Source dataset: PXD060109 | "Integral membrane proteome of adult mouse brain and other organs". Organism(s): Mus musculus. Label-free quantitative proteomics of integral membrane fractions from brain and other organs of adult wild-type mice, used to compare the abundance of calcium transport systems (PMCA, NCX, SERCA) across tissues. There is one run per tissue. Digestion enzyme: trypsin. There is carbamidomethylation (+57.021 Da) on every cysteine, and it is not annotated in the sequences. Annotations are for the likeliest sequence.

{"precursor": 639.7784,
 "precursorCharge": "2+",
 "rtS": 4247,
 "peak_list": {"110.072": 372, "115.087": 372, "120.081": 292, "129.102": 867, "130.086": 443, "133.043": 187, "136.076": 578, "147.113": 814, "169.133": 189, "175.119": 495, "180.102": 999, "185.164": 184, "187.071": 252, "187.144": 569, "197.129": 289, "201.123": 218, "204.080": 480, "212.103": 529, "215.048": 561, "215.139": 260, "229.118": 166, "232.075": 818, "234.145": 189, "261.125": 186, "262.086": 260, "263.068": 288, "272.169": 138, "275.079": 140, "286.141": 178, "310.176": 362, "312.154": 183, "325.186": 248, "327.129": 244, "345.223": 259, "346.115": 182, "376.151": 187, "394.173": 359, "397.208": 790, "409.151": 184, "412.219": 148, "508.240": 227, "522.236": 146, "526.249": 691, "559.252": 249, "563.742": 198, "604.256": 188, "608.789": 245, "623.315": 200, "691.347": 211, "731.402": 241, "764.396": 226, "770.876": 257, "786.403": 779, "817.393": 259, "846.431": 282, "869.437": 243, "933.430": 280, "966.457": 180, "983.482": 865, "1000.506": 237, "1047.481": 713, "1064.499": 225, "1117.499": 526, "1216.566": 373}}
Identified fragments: y1 (147.113), y2 (310.176), y3 (397.208), y4 (526.249), y6 (786.403), y7 (933.430), y8 (1047.481), y9²⁺ (604.256), b2 (232.075), b3 (346.115), y1-H2O (129.102), y1-NH3 (130.086), y4-H2O (508.240), y7-CH4SO (869.437), y8-CH4SO (983.482), a2 (204.080), internal NM[Oxidation]F (409.151), internal NM[Oxidation]FL (522.236), Imm-F (120.081), Imm-C(cam) (133.043), Imm-Y (136.076)
Suggested sequence: ACNM[Oxidation]FLESYK (0.99)
Modified residues: oxidation on M4 | Formula: C55H83N13O18S2 | Bond coverage: 8 of 9 | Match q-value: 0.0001 | Protein: Ryanodine receptor 1 (Ryr1, E9PZQ0) | Species: Mus musculus | Measured neutral mass: 1277.542 Da